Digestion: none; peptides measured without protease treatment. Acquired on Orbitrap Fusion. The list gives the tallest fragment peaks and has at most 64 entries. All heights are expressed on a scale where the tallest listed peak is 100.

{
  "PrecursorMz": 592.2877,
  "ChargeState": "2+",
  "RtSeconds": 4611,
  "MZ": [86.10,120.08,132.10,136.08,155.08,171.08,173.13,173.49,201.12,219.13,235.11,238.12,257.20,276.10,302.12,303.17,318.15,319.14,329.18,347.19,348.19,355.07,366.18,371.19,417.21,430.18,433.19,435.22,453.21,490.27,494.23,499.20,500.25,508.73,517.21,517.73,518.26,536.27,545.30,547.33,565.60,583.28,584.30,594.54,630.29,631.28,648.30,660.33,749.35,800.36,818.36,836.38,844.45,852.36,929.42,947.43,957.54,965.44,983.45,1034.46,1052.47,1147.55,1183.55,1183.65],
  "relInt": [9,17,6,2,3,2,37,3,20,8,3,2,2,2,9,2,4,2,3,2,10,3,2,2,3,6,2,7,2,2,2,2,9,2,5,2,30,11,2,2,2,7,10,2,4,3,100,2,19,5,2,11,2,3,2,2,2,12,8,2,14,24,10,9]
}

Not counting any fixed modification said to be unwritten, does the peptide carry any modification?
Yes. The peptide carries the following: oxidation on M8.

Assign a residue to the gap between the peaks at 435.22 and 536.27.
Spacing 101.05 -> threonine (T), residue mass 101.05.

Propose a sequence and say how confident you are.
SIFSTPGM[+15.9949]QSL, 0.99

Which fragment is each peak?
imm L/I = 86.10, imm F = 120.08, y1 = 132.10, PG internal = 155.08, a2 = 173.13, b2 = 201.12, y2 = 219.13, FS internal = 235.11, M[+15.9949]Q internal = 276.10, PGM[+15.9949] internal = 302.12, y3-H2O = 329.18, y3 = 347.19, b3 = 348.19, b4-H2O = 417.21, PGM[+15.9949]Q internal = 430.18, b4 = 435.22, y4 = 494.23, PGM[+15.9949]QS internal = 517.21, b5-H2O = 518.26, b5 = 536.27, precursor-H2O^2 = 583.28, y6-CH4SO = 584.30, y6-H2O = 630.29, y6-NH3 = 631.28, y6 = 648.30, y7 = 749.35, y8-H2O = 818.36, y8 = 836.38, b9-H2O = 947.43, b9 = 965.44, y9 = 983.45, b10-H2O = 1034.46, b10 = 1052.47